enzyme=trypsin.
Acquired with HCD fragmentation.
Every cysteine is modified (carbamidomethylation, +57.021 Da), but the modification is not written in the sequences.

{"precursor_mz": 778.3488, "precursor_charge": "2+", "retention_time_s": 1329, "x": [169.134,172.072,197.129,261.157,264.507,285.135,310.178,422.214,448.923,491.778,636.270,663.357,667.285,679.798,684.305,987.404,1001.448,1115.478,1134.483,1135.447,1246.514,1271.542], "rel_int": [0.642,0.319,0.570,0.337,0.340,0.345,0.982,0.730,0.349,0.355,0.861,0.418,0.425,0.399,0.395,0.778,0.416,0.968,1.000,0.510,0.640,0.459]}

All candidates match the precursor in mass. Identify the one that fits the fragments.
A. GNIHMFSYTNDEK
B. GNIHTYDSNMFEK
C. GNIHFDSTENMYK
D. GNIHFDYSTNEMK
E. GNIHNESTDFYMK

C, GNIHFDSTENMYK.

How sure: 0.99
Explained peaks: 310.178 -> y2, 987.404 -> y8, 1134.483 -> y9, 1271.542 -> y10, 636.270 -> y10++, 172.072 -> b2, 422.214 -> b4, 684.305 -> b6, 1001.448 -> b9, 1115.478 -> b10, 1246.514 -> b11, 667.285 -> b6-NH3, 285.135 -> int(HF)